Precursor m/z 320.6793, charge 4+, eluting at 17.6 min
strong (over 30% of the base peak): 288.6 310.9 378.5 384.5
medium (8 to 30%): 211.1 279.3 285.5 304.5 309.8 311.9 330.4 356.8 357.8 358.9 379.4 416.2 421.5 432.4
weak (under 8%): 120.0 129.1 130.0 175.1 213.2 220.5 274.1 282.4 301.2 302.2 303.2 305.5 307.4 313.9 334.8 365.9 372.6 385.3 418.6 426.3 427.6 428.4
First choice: [Gln->pyro-Glu]-QTGRPHGFLRK (prob. 99%)
Chemical formula: C57H90N20O14 | Calculated monoisotopic mass: 1278.6945 Da | Mass error: -5.0 ppm | Explained intensity: 13% | Backbone bonds with an ion: 4 of 10 | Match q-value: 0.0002 | Precursor neutral mass: 1278.688 Da
Fragment ions: 120.0 is imm(F) | 310.9 is y5(2+) | 356.8 is y9(3+) | 416.2 is y3 | 426.3 is b4

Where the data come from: Proteins were proteolysed with trypsin. Fragmentation by CID; spectra measured on LTQ Orbitrap Elite. MS2 resolution: low (0.5 m/z tolerance).